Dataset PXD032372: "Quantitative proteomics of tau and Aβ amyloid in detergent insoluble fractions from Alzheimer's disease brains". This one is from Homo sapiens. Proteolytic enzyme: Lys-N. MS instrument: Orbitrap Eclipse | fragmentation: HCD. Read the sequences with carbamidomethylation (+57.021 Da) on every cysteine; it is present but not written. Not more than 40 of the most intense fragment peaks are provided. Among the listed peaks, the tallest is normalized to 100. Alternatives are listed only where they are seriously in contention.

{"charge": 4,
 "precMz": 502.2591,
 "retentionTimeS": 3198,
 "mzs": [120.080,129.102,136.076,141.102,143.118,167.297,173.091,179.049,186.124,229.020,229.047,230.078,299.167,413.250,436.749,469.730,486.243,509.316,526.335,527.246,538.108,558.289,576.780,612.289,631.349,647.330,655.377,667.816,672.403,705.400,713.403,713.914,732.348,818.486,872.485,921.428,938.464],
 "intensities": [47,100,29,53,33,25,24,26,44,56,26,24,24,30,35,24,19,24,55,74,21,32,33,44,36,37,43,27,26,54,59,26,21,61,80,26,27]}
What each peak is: 938.464 (y8) | 469.730 (y8^2) | 527.246 (y9^2) | 576.780 (y10^2) | 413.250 (b4) | 526.335 (b5) | 655.377 (b6) | 173.091 (y3-18^2) | 921.428 (y8-17) | 667.816 (y12-17^2) | 120.080 (immonium F)
Match: KVQGLEQAVDNFEGKKTD
Conf.: fairly confident
Elemental formula: C86H140N24O31 | Precursor mass error: -2.2 ppm | Share of listed intensity explained: 29% | Bond coverage: 6 of 17 | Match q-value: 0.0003 | From protein: BAG family molecular chaperone regulator 3 (BAG3, O95817) | Location: 431-448 | Measured neutral mass: 2005.007 Da | Residues whose order the peaks leave open: K1-G4, Q7-A8, N11-D18